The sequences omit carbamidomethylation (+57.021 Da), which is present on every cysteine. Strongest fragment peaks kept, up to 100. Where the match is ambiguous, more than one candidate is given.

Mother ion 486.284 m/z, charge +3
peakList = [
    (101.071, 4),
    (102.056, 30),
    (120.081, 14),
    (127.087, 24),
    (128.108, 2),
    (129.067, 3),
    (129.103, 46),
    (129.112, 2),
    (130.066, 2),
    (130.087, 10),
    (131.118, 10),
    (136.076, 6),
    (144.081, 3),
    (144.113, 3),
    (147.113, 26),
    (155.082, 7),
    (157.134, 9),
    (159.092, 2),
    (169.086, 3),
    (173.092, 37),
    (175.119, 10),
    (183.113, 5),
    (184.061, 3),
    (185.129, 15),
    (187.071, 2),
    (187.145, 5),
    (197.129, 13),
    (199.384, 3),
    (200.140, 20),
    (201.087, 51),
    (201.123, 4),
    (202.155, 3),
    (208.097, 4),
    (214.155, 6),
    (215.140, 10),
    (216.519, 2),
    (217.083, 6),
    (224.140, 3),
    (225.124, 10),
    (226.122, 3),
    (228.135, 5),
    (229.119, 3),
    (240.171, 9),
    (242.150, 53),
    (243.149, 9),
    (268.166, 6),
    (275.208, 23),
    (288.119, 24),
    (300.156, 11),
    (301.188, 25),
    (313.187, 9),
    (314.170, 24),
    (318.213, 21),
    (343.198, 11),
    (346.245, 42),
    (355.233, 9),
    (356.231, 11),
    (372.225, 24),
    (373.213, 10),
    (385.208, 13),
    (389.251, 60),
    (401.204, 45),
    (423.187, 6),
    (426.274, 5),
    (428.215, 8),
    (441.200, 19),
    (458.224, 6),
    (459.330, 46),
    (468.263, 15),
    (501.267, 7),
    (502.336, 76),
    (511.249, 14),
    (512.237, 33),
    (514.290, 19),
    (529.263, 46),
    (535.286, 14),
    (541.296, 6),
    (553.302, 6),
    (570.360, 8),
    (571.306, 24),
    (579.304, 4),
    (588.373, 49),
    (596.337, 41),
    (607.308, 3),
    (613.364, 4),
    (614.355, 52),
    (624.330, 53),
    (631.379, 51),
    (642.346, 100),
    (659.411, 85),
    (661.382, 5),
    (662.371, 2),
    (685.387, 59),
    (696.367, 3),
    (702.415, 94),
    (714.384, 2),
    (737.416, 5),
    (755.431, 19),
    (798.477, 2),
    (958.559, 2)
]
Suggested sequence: IQLTDAIAELAK[Carbamyl]K (confidence 0.90)
PTMs: carbamylation on K12
Molecular formula: C64H113N17O21
Backbone bonds with an ion: 10 of 12
Residues the ladder does not order: I1-Q2, T4-D5
Explained peaks:
Imm-Q 101.071
Imm-E 102.056
y1-H2O 129.103
y1-NH3 130.087
y1 147.113
int. AI-CO 157.134
int. AE-CO 173.092
int. AI 185.129
int. DA 187.071
int. LT-CO 187.145
int. LT-H2O 197.129
int. AE 201.087
a2 214.155
int. LT 215.140
int. TD 217.083
b2-H2O 224.140
b2-NH3 225.124
b2 242.150
int. TDA 288.119
int. DAI 300.156
y2-NH3 301.188
int. IAE 314.170
y2 318.213
y6-NH3(2+) 343.198
b3 355.233
int. LAK[Carbamyl] 356.231
y3-NH3 372.225
int. AIAE 385.208
y3 389.251
int. LTDA 401.204
int. QLTD 458.224
y4 502.336
b5-H2O 553.302
b5 571.306
y5-H2O 613.364
y5-NH3 614.355
b6-H2O 624.330
y5 631.379
b6 642.346
y6-NH3 685.387
y6 702.415
b7-H2O 737.416
b7 755.431
y7-NH3 798.477

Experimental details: Biological source: Enterobacter cloacae. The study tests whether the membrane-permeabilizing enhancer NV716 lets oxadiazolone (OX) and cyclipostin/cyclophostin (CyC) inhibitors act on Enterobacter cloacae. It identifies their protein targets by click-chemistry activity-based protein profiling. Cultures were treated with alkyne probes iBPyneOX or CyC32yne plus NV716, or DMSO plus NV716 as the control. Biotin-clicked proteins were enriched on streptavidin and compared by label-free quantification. Recorded for this sample: strain: ATCC 23355; material: cell lysate; extract: streptavidin enrichment of click-labelled proteins. Cleavage enzyme: trypsin. The peptides were measured on Q Exactive Plus. Fragment peaks have been charge-reduced to 1+ wherever their charge could be determined.